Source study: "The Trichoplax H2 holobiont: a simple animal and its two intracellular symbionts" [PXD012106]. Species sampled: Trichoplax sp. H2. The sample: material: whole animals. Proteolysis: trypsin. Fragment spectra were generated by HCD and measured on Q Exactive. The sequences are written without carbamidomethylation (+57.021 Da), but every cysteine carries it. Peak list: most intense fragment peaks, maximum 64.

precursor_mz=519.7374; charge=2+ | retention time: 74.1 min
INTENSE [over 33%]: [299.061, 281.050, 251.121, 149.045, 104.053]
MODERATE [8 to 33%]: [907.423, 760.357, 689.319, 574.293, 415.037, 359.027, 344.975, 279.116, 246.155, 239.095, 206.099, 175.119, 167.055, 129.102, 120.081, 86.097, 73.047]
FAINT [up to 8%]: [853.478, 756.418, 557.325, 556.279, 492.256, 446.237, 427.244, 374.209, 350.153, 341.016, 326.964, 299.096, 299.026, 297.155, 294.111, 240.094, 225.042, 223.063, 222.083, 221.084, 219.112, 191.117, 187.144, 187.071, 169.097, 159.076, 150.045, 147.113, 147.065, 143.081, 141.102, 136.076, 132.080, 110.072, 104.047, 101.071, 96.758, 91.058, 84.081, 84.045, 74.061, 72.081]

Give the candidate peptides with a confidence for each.
1. MFADQAEAR (0.99)

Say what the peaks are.
| m/z | ion |
|---|---|
| 84.05 | imm. E-H2O |
| 101.07 | imm. Q |
| 104.05 | imm. M |
| 120.08 | imm. F |
| 175.12 | y1 |
| 246.16 | y2 |
| 251.12 | a2 |
| 279.12 | b2 |
| 350.15 | b3 |
| 446.24 | y4 |
| 556.28 | y5-H2O |
| 574.29 | y5 |
| 689.32 | y6 |
| 760.36 | y7 |
| 907.42 | y8 |

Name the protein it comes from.
Ribosomal protein L19 (TRIADDRAFT_64417, B3SDH9, Trichoplax adhaerens), residues 154 to 162.

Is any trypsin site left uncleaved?
No missed sites.

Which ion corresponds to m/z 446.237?
That's y4 at m/z 446.237, in other words the last 4 residues (AEAR), charge 1+.